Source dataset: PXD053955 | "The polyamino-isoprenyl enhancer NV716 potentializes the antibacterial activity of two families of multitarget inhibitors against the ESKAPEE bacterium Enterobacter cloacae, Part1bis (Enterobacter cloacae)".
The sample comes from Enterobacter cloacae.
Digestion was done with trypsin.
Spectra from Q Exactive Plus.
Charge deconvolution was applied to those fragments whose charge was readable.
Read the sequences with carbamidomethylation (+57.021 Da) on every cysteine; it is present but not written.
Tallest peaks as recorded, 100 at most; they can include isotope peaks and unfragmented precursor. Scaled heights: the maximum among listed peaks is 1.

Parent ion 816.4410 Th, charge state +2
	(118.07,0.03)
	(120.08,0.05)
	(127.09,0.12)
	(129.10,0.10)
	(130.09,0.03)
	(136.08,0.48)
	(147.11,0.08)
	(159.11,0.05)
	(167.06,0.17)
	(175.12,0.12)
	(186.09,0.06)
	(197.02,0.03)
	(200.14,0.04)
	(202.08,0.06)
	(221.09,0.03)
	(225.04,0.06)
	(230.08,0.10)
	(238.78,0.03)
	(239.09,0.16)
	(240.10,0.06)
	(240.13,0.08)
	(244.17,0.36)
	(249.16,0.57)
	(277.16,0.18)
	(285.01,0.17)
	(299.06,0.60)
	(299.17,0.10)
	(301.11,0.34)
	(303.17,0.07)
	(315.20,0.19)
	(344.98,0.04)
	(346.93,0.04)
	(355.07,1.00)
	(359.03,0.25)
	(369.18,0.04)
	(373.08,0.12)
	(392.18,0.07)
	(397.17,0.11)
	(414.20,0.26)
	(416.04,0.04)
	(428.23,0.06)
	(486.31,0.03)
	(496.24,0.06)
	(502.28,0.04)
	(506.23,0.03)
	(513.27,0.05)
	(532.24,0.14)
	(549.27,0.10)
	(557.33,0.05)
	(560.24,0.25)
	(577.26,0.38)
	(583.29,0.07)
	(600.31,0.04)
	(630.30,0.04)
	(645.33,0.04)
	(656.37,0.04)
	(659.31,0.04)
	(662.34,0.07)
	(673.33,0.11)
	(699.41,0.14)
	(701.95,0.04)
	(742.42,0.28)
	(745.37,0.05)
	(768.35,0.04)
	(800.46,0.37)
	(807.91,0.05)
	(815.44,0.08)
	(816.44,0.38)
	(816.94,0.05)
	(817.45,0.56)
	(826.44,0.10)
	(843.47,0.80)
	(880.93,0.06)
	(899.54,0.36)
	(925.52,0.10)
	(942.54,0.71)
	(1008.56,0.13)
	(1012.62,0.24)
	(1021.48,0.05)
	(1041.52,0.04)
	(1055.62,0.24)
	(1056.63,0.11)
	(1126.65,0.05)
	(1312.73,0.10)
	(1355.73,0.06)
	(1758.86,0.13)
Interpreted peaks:
147.11: y1 +K
244.17: y2 +P
315.20: y3 +A
486.31: y4 +K(+43.01)
557.33: y5 +A
742.42: y7 +GQ
843.47: y8 +T
942.54: y9 +V
1055.62: y10 +L
1126.65: y11 +A
1355.73: y13 +DN
277.16: b2 +YI
392.18: b3 +D
506.23: b4 +N
577.26: b5 +A
129.10: y1-H2O
130.09: y1-NH3
826.44: y8-NH3
925.52: y9-NH3
560.24: b5-NH3
673.33: b6-NH3
249.16: a2
549.27: a5
816.44: precursor 2+
186.09: int(NA)
202.08: int(DN-CO)
230.08: int(DN)
299.17: int(NAL)
301.11: int(DNA)
414.20: int(IDNA)
428.23: int(GQAK(+43.01))
136.08: Imm-Y
ID: YIDNALVTGQAK(+43.01)APK, probability 90%
Elemental formula: C72H118N20O23; Mass error: -0.3 ppm; Backbone bonds with an ion: 12 of 14; Protein: Bifunctional glucose-1-phosphatase/inositol phosphatase (agp, A0A7H8UID6); Residues: 290-304; Taxon: Enterobacter cloacae